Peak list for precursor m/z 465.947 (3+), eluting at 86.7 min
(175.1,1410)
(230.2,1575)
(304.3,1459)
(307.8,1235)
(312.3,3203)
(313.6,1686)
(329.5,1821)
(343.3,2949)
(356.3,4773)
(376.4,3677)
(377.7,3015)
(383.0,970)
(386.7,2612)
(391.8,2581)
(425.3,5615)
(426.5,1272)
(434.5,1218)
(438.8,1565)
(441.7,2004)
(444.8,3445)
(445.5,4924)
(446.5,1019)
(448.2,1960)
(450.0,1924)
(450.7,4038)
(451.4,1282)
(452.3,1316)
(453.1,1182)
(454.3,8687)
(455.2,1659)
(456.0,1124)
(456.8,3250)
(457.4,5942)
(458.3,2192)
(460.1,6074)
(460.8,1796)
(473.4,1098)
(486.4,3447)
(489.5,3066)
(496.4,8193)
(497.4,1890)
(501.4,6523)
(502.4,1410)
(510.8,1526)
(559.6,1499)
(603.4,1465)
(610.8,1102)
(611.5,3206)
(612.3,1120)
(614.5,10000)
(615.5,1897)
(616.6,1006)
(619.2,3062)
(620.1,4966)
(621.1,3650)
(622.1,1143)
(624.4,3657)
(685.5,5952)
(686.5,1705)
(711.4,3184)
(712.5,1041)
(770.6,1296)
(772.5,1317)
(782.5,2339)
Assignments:
- y1, 175.1
- y2, 312.3
- b5^2, 343.3
- y6^2, 356.3
- y7^2, 391.8
- y3, 425.3
- y3+i, 426.5
- y8^2, 448.2
- b7^2, 450.7
- parent-H2O^3, 460.1
- a3, 473.4
- b8^2, 486.4
- y4, 496.4
- y4+i, 497.4
- b3, 501.4
- b3+i, 502.4
- b10^2, 611.5
- b4, 614.5
- b4+i, 615.5
- y5, 624.4
- b5, 685.5
- b5+i, 686.5
- y6, 711.4
- y6+i, 712.5
- b6, 772.5
- y7, 782.5
Peptide candidates:
  (tmt)-ASLLASQALHR [99%]
Share of listed intensity explained: 51%
Bonds covered: 8 of 10
Protein: RNA polymerase II-associated protein 1 (RPAP1, Q9BWH6)
Species: Homo sapiens
Measured neutral mass: 1394.819 Da

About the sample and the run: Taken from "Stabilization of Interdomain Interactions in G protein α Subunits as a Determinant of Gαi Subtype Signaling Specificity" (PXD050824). Sample origin: Homo sapiens. Proximity-labeling proteomics compared the interaction partners of the closely related G protein subunits Gαi1 and Gαi2 to explain why Gαi1 engages targets such as PDZ-RhoGEF more strongly. Labeled proteins were digested on bead, multiplexed with TMT 11-plex and fractionated, so each run mixes all conditions. Peptides were produced with trypsin as the protease. The instrument was Orbitrap Fusion, and the fragmentation method was CID. Fragment tolerance: 0.5 m/z.